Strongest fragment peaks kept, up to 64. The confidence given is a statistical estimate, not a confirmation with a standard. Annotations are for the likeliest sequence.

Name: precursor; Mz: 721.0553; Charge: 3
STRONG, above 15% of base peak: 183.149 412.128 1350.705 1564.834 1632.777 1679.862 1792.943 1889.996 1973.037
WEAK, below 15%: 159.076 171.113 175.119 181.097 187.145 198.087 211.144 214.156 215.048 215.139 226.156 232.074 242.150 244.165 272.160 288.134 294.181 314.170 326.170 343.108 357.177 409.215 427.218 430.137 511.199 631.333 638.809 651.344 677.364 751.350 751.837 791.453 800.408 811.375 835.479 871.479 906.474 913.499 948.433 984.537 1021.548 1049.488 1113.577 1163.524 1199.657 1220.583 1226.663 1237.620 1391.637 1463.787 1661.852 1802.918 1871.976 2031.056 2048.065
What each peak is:
ion	m/z
y1 +R	175.119
y6	791.453
y7 +D	906.474
y10 +TTE	1237.620
y11 +I	1350.705
y12 +I	1463.787
y13 +T	1564.834
y14 +D	1679.862
y15 +I	1792.943
y16 +P	1889.996
y18 +GT	2048.065
b2 +LG	171.113
b3 +T	272.160
y10-17	1220.583
y14-18	1661.852
y16-18	1871.976
y17-18	1973.037
y18-17	2031.056
a3	244.165
internal-GT	159.076
internal-PI-28	183.149
internal-TI-28	187.145
internal-PI	211.144
internal-TI	215.139
internal-PID	326.170
internal-TPID	427.218
Peptide matches:
  LGTPIDTIITTEDRELFAR, near certain
Modified residues: none; Molecular formula: C95H157N25O32; Monoisotopic mass: 2160.1426 Da; Precursor error: +0.7 ppm; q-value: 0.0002; Precursor neutral mass: 2160.144 Da; Specificity: one end was not made by the enzyme; Residues the ladder does not order: T10-E12, R14-A18

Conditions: The sample was prepared from Verticillium dahliae JR2. Mycelia grown 2 days in simulated xylem medium in light; GFP-trap pull-down; chloroform-methanol extraction; trypsin digestion with RapiGest; StageTip cleanup; LC-MS/MS on Q Exactive HF (HCD); MaxQuant/Perseus label-free analysis. Cleaved with trypsin. MS instrument: Q Exactive HF. Charge deconvolution was applied to those fragments whose charge was readable.